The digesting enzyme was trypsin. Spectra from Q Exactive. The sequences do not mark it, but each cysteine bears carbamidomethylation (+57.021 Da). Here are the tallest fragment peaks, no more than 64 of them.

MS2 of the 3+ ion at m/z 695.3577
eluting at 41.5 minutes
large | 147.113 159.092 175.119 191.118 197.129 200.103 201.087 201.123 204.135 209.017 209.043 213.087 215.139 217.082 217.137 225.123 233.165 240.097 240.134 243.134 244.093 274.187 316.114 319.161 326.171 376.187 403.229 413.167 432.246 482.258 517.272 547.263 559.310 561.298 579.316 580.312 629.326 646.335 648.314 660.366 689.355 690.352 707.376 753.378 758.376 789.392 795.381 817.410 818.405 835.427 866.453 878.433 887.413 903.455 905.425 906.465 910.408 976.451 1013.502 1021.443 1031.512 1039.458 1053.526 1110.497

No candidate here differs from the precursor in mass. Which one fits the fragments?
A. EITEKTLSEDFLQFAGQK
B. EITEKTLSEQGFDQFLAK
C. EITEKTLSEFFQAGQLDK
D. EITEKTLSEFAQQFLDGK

D; EITEKTLSEFAQQFLDGK. The counts of b and y ions that match are 5 for A, 4 for B, 5 for C and 13 for D.

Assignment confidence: confident
Ions assigned:
| m/z | ion |
|---|---|
| 147.113 | y1 |
| 204.135 | y2 |
| 319.161 | y3 |
| 432.246 | y4 |
| 579.316 | y5 |
| 707.376 | y6 |
| 835.427 | y7 |
| 906.465 | y8 |
| 1053.526 | y9 |
| 243.134 | b2 |
| 1031.512 | b9 |
| 689.355 | b12++ |
| 753.378 | b13++ |
| 561.298 | y5-H2O |
| 690.352 | y6-NH3 |
| 817.410 | y7-H2O |
| 818.405 | y7-NH3 |
| 225.123 | b2-H2O |
| 326.171 | b3-H2O |
| 1013.502 | b9-H2O |
| 215.139 | a2 |
| 200.103 | internal AQ |
| 201.123 | internal LS |
| 217.082 | internal SE |
| 376.187 | internal FLD |
Another precursor seems to contribute: ELKEFEEAAEDFMNEVR/3 at m/z 695.99, with y1 175.119, y2 274.187, y3 403.229, y4 517.272, y5 648.314, y6 795.381, b7 905.425, y7 910.408, y8 1039.458, y9 1110.497